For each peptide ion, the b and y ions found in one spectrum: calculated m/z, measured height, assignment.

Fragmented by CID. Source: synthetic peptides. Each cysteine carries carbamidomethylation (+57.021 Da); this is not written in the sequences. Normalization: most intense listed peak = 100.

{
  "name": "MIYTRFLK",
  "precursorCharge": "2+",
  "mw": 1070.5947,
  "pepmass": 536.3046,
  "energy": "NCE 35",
  "masses": [245.132,260.197,282.187,333.176,406.710,407.265,408.195,414.242,463.252,470.784,509.243,563.366,664.414,665.344,812.412,827.477,925.496,940.561],
  "heights": [13,3,1,1,2,4,3,28,1,16,3,5,20,10,12,100,33,8],
  "annotation": ["b2","y2","y4^2","b5^2","b6^2","y3","b3","y6^2","b7^2","y7^2","b4","y4","y5","b5","b6","y6","b7","y7"]
}

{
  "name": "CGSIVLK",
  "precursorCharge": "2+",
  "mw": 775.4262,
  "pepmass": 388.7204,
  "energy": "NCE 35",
  "masses": [147.113,218.059,236.678,260.197,280.194,305.091,308.705,359.265,418.175,472.349,517.244,559.381,616.403,630.328],
  "heights": [76,23,1,100,2,20,1,82,10,33,29,72,39,23],
  "annotation": ["y1","b2","y4^2","y2","y5^2","b3","y6^2","y3","b4","y4","b5","y5","y6","b6"]
}

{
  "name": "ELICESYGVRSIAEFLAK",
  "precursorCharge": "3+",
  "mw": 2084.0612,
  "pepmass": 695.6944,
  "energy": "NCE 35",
  "masses": [218.150,243.134,304.176,331.234,356.218,396.237,478.302,516.249,517.803,567.338,595.848,604.292,607.345,677.380,678.382,704.350,720.896,732.323,785.417,791.466,865.433,877.925,878.498,895.387,921.975,934.467,969.985,978.517,1034.599,1051.476,1133.668,1190.689,1207.578,1294.610],
  "heights": [1,4,1,3,3,5,2,1,21,4,18,4,3,38,45,1,36,1,50,3,100,3,6,1,30,3,2,1,5,1,1,1,1,1],
  "annotation": ["y2","b2","y5^2","y3","b3","y7^2","y4","b4","y9^2","y10^2","y11^2","b10^2","y5","y12^2","y6","b12^2","y13^2","b6","y14^2","y7","y15^2","b15^2","y8","b7","y16^2","b16^2","b17^2","y17^2","y9","b9","y10","y11","b10","b11"]
}

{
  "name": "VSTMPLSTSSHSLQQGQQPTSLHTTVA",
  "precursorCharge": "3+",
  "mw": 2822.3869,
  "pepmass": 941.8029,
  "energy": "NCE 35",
  "masses": [288.155,415.224,419.196,516.249,528.278,608.287,620.320,629.333,641.362,664.829,684.349,716.365,728.394,728.859,748.379,792.888,804.921,817.412,821.399,829.441,848.437,885.428,904.444,926.494,949.457,997.984,1048.507,1054.522,1054.553,1148.566,1182.611,1215.567,1217.095,1239.633,1328.651,1367.677,1367.691,1456.710,1495.750,1584.769,1608.834,1769.849,1897.907],
  "heights": [3,5,11,5,9,2,5,7,5,7,8,2,13,13,12,17,6,3,10,9,5,46,7,100,20,10,5,21,21,6,6,2,7,15,8,4,4,11,2,6,1,5,1],
  "annotation": ["b3","y8^2","b4","b5","y5","b12^2","y12^2","b6","y6","b13^2","y13^2","b7","y7","b14^2","y14^2","b15^2","y15^2","b8","b16^2","y8","y16^2","b17^2","b9","y9","b18^2","b19^2","b20^2","y20^2","y10","b22^2","y11","b12","b23^2","y12","b13","b26^2","y13","b14","y14","b15","y15","b17","b18"]
}

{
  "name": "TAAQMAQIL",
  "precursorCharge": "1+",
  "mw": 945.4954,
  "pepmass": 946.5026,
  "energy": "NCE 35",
  "masses": [372.188,373.245,444.282,503.228,574.265,575.322,702.324,703.381,774.418,815.408,845.455],
  "heights": [1,1,2,4,9,2,21,2,3,100,1],
  "annotation": ["b4","y3","y4","b5","b6","y5","b7","y6","y7","b8","y8"]
}

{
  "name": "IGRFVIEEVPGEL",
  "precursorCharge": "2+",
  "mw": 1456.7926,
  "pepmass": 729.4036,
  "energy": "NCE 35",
  "masses": [261.145,318.166,327.214,408.242,415.219,472.764,474.282,514.287,522.298,570.824,573.351,599.335,643.330,644.351,663.856,672.862,686.435,772.372,815.477,885.456,944.520,984.525,1043.588,1131.593,1140.641,1197.663,1287.694,1326.705,1344.716],
  "heights": [1,1,1,1,53,1,1,5,1,1,3,1,1,1,28,2,6,2,3,2,6,1,100,1,1,1,1,1,1],
  "annotation": ["y2","y3","b3","b7^2","y4","b8^2","b4","y5","b9^2","b10^2","b5","b11^2","y6","y11^2","b12^2","y12^2","b6","y7","b7","y8","b8","y9","b9","y10","b10","b11","y11","b12","y12"]
}

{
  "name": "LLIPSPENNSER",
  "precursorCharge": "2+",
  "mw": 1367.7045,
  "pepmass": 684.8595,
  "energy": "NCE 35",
  "masses": [227.175,304.162,340.259,391.194,423.191,437.312,466.707,505.237,515.233,524.344,571.775,619.279,621.397,628.318,748.322,750.440,845.375,864.483,932.407,978.525,1029.460,1065.557,1142.544,1194.600,1255.628],
  "heights": [8,1,7,1,8,1,1,1,100,1,33,1,1,1,1,1,8,1,2,1,62,1,2,1,1],
  "annotation": ["b2","y2","b3","y3","y7^2","b4","y8^2","y4","y9^2","b5","y10^2","y5","b6","y11^2","y6","b7","y7","b8","y8","b9","y9","b10","y10","b11","y11"]
}

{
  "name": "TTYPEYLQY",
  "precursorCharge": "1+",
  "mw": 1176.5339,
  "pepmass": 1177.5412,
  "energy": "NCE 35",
  "masses": [366.166,423.224,463.219,586.287,592.261,715.330,755.325,812.383,868.409,975.446,996.467,1076.494],
  "heights": [1,1,1,9,3,1,16,100,24,42,31,1],
  "annotation": ["b3","y3","b4","y4","b5","y5","b6","y6","b7","y7","b8","y8"]
}

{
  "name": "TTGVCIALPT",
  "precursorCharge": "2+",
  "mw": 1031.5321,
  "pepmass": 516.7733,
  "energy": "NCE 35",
  "masses": [203.103,217.118,260.124,330.202,359.193,401.239,632.307,674.354,703.344,773.423,816.428,830.444,913.481,931.492],
  "heights": [20,37,3,62,28,18,41,17,93,2,100,17,1,2],
  "annotation": ["b2","y2","b3","y3","b4","y4","b6","y6","b7","y7","b8","y8","b9","y9"]
}

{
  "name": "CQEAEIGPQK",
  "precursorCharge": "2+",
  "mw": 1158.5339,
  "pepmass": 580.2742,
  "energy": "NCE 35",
  "masses": [275.171,289.096,371.708,372.224,418.139,429.246,436.230,489.176,500.259,542.330,618.219,671.372,731.303,742.409,788.324,871.452,885.377,999.511,1013.436],
  "heights": [1,31,1,19,27,89,1,11,2,45,22,33,32,60,12,100,1,2,10],
  "annotation": ["y2","b2","y7^2","y3","b3","y4","y8^2","b4","y9^2","y5","b5","y6","b6","y7","b7","y8","b8","y9","b9"]
}

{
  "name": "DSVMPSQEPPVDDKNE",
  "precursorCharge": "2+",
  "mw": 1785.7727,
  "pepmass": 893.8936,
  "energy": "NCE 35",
  "masses": [262.103,302.135,390.198,433.175,457.217,505.225,530.228,617.260,620.252,629.283,677.810,719.321,743.330,745.319,763.346,792.864,816.373,820.367,836.380,874.361,913.426,971.414,1042.469,1068.467,1167.535,1170.527,1257.559,1282.562,1354.612,1397.589,1485.653,1525.684,1639.727],
  "heights": [1,8,3,6,1,10,2,5,21,3,100,4,74,9,6,6,10,25,31,51,100,4,9,2,23,2,3,7,60,2,5,3,1],
  "annotation": ["y2","b3","y3","b4","y8^2","y4","b5","b6","y5","y11^2","y12^2","y6","y13^2","b7","b14^2","y14^2","y7","b15^2","y15^2","b8","y8","b9","y9","b10","b11","y10","y11","b12","y12","b13","y13","b14","b15"]
}

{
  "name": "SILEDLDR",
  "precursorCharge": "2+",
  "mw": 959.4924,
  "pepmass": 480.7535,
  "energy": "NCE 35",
  "masses": [175.119,201.123,290.146,314.207,380.695,403.230,437.237,443.250,518.257,558.277,647.299,671.361,760.384,786.388,873.468],
  "heights": [1,28,3,11,22,3,1,7,13,2,25,2,100,1,1],
  "annotation": ["y1","b2","y2","b3","y6^2","y3","y7^2","b4","y4","b5","y5","b6","y6","b7","y7"]
}

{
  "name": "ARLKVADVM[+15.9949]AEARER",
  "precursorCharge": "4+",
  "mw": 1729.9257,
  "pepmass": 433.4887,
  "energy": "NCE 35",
  "masses": [157.113,171.118,175.119,228.146,230.635,235.166,244.465,252.157,266.154,284.700,285.180,293.476,304.162,320.219,326.499,330.675,334.192,341.230,366.193,377.732,388.521,400.885,421.543,427.266,439.711,460.263,464.242,469.325,489.245,500.784,501.936,519.612,531.300,536.303,546.759,553.970,568.393,582.277,600.824,631.812,636.342,639.430,660.342,714.393,731.379,752.401,754.457,853.525,977.483,1000.561],
  "heights": [1,2,5,5,1,1,1,1,100,21,21,1,2,9,3,1,2,4,8,15,8,1,5,1,9,2,1,32,22,2,2,9,3,3,29,1,16,36,28,10,1,3,1,1,1,1,2,1,1,1],
  "annotation": ["b4^3","b3^2","y1","b2","y3^2","b4^2","y6^3","b7^3","y4^2","b5^2","b8^3","y7^3","y2","b6^2","y8^3","y5^2","b9^3","b3","y6^2","b7^2","y10^3","b11^3","y11^3","b8^2","y7^2","y3","y12^3","b4","y8^2","b9^2","y13^3","b14^3","y4","b10^2","y9^2","y14^3","b5","y10^2","b11^2","y11^2","b12^2","b6","y5","b13^2","y6","y13^2","b7","b8","y8","b9"]
}

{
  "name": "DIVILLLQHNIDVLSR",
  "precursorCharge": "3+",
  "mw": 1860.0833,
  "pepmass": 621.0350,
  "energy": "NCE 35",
  "masses": [175.119,188.121,229.118,237.655,262.151,295.169,328.187,351.711,375.235,408.732,441.271,474.303,477.262,523.324,541.291,554.355,580.345,589.330,597.833,636.887,654.375,667.439,694.401,702.414,710.917,743.935,767.459,780.523,800.477,816.993,843.993,873.535,908.582,953.516,1045.641,1081.575,1159.683,1272.767,1387.794,1486.863],
  "heights": [1,1,18,1,4,1,22,2,12,1,15,16,11,20,10,17,10,100,21,30,18,21,21,24,48,21,73,19,11,69,5,1,5,1,3,1,10,1,1,1],
  "annotation": ["y1","y3^2","b2","y4^2","y2","y5^2","b3","y6^2","y3","y7^2","b4","y4","y8^2","b9^2","y9^2","b5","b10^2","y5","y10^2","b11^2","y11^2","b6","b12^2","y6","y12^2","b13^2","y13^2","b7","b14^2","y14^2","b15^2","y15^2","b8","y8","b9","y9","b10","b11","b12","b13"]
}